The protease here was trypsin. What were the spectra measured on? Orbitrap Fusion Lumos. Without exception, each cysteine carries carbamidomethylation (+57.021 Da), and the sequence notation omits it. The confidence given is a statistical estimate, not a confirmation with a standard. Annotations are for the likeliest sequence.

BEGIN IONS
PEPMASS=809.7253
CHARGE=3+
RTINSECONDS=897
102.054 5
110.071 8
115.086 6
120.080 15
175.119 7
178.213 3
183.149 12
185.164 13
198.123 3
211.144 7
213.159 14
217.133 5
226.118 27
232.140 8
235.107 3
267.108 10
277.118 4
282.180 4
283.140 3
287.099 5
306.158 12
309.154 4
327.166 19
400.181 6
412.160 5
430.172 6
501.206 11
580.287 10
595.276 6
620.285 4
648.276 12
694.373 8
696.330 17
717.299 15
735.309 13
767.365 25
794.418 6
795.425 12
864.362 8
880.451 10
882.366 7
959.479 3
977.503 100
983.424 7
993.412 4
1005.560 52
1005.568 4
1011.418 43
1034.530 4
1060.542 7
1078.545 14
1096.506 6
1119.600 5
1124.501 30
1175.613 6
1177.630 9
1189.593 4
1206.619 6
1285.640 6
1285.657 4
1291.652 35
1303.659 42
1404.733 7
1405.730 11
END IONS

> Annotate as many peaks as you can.
175.119 y1 +R; 232.140 y2 +G; 696.330 y6; 767.365 y7 +A; 880.451 y8 +L; 977.503 y9 +P; 1078.545 y10 +T; 1206.619 y11 +Q; 1303.659 y12 +P; 267.108 b2 +HE; 430.172 b3 +Y; 501.206 b4 +A; 648.276 b5 +F; 735.309 b6 +S; 1011.418 b8 +FE; 1124.501 b9 +L; 1060.542 y10-H2O; 1189.593 y11-NH3; 1285.657 y12-H2O; 412.160 b3-H2O; 717.299 b6-H2O; 864.362 b7-H2O; 993.412 b8-H2O; 620.285 a5; 983.424 a8; 1096.506 a9; 183.149 internal LP-CO; 198.123 internal PQ-CO; 211.144 internal LP; 226.118 internal PQ; 235.107 internal YA; 277.118 internal FE; 282.180 internal PLA; 309.154 internal PQT-H2O; 327.166 internal PQT; 102.054 imm(E); 110.071 imm(H); 120.080 imm(F)

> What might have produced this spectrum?
HEYAFSFELPQTPLATSFEGR
ID confidence: almost certain, 99%

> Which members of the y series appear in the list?
y1, y2, y6, y7, y8, y9, y10, y11 and y12.

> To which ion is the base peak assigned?
The ion at m/z 977.503 is y9, corresponding to the last 9 residues (PLATSFEGR), charge 1+.

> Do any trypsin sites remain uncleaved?
Missed cleavages: none.

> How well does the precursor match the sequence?
Calculated m/z 809.7254 implies an error of -0.1 ppm.